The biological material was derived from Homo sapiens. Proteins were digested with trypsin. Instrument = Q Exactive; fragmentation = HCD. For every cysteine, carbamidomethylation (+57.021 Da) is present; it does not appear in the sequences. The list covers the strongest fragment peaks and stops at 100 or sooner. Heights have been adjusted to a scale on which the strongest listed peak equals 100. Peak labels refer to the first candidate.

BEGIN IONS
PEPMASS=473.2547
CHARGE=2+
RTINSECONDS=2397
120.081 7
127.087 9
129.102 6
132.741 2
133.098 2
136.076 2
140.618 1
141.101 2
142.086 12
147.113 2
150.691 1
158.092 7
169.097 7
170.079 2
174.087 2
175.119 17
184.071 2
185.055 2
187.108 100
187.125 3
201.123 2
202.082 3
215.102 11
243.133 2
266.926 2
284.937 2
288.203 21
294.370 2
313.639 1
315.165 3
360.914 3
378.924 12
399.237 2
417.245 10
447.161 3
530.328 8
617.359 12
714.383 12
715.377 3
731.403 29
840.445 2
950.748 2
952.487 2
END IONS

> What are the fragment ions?
175.119 -> y1, 288.203 -> y2, 417.245 -> y3, 530.328 -> y4, 617.359 -> y5, 731.403 -> y6, 215.102 -> b2, 158.092 -> y1-NH3, 399.237 -> y3-H2O, 714.383 -> y6-NH3, 187.108 -> a2, 174.087 -> internal-NS-CO, 184.071 -> internal-NS-H2O, 201.123 -> internal-SI, 202.082 -> internal-NS, 243.133 -> internal-IE, 315.165 -> internal-NSI

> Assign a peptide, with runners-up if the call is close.
DVNSIELR, probability 99%

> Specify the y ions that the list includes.
y1, y2, y3, y4, y5 and y6.

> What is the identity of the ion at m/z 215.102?
The peak at m/z 215.102 is assigned to b2, which represents the first 2 residues (DV), charge 1+.